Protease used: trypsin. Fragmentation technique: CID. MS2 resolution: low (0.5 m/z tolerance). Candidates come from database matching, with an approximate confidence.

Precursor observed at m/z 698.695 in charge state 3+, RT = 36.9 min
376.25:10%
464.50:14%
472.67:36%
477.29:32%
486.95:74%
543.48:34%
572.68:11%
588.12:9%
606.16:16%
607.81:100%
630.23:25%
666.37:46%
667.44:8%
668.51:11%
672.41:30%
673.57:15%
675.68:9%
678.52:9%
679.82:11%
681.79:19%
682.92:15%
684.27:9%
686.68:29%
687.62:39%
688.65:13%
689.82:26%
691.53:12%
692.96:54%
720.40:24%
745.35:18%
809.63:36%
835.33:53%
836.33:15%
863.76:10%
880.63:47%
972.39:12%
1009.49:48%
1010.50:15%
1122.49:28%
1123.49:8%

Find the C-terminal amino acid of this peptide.
Lysine, written K.

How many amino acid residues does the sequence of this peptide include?
Number of residues: 13.

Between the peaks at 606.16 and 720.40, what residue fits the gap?
The gap amounts to 114.24; the matching residue is asparagine (N) at residue mass 114.04.

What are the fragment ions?
376.25: y1, 477.29: y2, 486.95: b6(2+), 543.48: b7(2+), 606.16: y3, 607.81: b8(2+), 630.23: y8(2+), 672.41: b4, 673.57: b4 M+1, 687.62: b9(2+), 692.96: precursor-H2O(3+), 720.40: y4, 745.35: b10(2+), 809.63: b11(2+), 835.33: b5, 836.33: b5 M+1, 880.63: y5 or y12-H2O(2+), 972.39: b6, 1009.49: y6, 1010.50: y6 M+1, 1122.49: y7, 1123.49: y7 M+1

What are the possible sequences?
(+229.16)-SIQNYHLEC(+57.02)NETK(+229.16)
Confidence in the match: near certain
Other candidates: none found

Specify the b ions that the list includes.
b4, b5, b6, b7, b8, b9, b10 and b11.